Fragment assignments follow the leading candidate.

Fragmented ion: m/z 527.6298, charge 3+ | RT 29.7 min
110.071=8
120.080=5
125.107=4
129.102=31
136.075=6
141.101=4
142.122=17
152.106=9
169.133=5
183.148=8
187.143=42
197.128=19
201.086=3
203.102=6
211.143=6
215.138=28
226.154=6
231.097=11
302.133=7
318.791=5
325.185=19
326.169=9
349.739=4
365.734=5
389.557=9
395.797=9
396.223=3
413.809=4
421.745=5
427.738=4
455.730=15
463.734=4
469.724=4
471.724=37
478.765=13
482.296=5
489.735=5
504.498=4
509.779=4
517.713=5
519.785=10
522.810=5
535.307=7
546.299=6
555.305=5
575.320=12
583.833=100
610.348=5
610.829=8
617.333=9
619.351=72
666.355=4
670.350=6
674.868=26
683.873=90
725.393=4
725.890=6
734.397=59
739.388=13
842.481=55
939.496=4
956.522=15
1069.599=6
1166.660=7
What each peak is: 129.102: y1-H2O+; 183.148: int. PL-CO; 187.143: a2+; 197.128: b2-H2O+; 201.086: int. EA; 203.102: int. TE-CO; 211.143: int. PL; 215.138: b2+; 226.154: int. PK; 231.097: int. TE; 302.133: int. TEA; 325.185: int. PLN; 326.169: b3-H2O+; 396.223: int. APLN; 421.745: y7++; 478.765: y8++; 509.779: b10-NH3++; 535.307: y9++; 546.299: y4+; 575.320: b11++; 583.833: y10++; 610.348: y11-H2O++; 617.333: y5+; 619.351: y11++; 674.868: y12-H2O++; 683.873: y12++; 725.393: y13-H2O++; 725.890: y13-NH3++; 734.397: y13++; 739.388: b7+; 842.481: y7+; 939.496: y8-NH3+; 956.522: y8+; 1069.599: y9+; 1166.660: y10+
Candidates: {"LTEAPLNPKANREK": 0.99}
Mods: none
Molecular formula: C68H117N21O22
Calculated monoisotopic mass: 1579.8682 Da
Precursor mass error: -0.4 ppm
Share of listed intensity explained: 77%
Bond coverage: 10 of 13
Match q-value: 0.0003
Measured neutral mass: 1579.868 Da
Order not shown by the fragments: P8-K9, R12-K14

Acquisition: Species of origin: Homo sapiens. Experimental condition: material: tumor tissue; clinical group: clear cell renal cell carcinoma; extract: HLA class II peptides (Tü39 and L243 immunoprecipitation). The peptides went into the measurement without being digested by a protease. Spectra were recorded on LTQ Orbitrap using HCD fragmentation.